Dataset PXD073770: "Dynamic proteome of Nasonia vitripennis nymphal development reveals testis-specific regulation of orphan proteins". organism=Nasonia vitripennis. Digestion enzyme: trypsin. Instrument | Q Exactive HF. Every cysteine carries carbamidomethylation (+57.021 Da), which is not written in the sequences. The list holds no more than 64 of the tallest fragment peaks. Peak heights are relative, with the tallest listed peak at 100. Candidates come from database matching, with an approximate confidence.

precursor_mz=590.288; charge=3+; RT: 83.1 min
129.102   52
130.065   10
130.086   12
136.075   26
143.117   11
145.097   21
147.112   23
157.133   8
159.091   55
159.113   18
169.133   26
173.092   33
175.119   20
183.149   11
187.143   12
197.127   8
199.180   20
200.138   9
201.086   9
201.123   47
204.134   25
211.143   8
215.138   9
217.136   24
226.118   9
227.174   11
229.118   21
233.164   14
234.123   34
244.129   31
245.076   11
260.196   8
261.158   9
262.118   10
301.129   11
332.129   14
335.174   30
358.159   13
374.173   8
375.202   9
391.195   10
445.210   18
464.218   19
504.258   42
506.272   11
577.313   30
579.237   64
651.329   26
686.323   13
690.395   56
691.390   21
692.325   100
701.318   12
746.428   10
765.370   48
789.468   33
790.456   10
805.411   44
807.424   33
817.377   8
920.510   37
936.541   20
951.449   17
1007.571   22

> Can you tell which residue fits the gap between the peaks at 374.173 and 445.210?
The gap comes to 71.037. The residue that fits is alanine (A), residue mass 71.037.

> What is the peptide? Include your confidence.
IMEAIDSGFIIDEMGK
ID confidence: 99%

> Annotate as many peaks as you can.
147.11 (y1); 204.13 (y2); 335.17 (y3); 464.22 (y4); 579.24 (y5); 692.33 (y6); 805.41 (y7); 374.17 (b3); 445.21 (b4); 817.38 (b8); 129.10 (y1-H2O); 130.09 (y1-NH3); 217.14 (a2); 332.13 (internal MEA); 358.16 (internal IDE)
Probably mixed in: TAAFVLAMLSR [z=2] - 173.09 (b2); 175.12 (y1); 244.13 (b3); 391.20 (b4); 506.27 (y4); 577.31 (y5); 690.40 (y6); 1007.57 (y9)